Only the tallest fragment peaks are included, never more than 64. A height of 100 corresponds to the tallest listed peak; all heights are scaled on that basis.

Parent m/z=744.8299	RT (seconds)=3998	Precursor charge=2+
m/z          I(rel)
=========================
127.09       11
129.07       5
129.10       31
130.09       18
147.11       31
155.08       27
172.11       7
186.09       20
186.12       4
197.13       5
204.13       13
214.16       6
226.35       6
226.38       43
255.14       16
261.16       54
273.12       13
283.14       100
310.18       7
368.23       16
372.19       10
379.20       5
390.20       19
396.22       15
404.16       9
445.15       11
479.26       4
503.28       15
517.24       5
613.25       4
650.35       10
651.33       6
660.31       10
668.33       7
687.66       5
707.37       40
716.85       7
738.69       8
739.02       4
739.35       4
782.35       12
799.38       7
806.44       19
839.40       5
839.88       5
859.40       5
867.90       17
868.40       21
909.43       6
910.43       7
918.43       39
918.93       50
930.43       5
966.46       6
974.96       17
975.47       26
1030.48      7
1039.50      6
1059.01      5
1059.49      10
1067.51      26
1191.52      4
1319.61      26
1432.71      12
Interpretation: NNM(+15.99)FC(+57.02)VGFLEGGK
P(correct): 0.99
PTMs: oxidation on M3 and carbamidomethylation on C5
Elemental formula: C64H97N17O20S2
Calculated mass: 1487.6537 Da
Error: -5.7 ppm
Matched intensity: 27%
Source protein: Trypsin-2 (PRSS2, P07478)
Neutral mass: 1487.645 Da
Peptide ends: one end was not made by the enzyme
Stretches of unproven order: N1-C5
Peak assignments: y3 (261.16) | y7 (707.37) | y1-H2O (129.10) | y1 (147.11) | y8 (806.44) | y4 (390.20) | y1-NH3 (130.09) | y5 (503.28) | y2 (204.13) | y6 (650.35) | y4-H2O (372.19) | y2-H2O (186.12)

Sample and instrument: Material from Homo sapiens was analysed. The protease used was trypsin. MS instrument: Orbitrap Exploris 240 | fragmentation: HCD.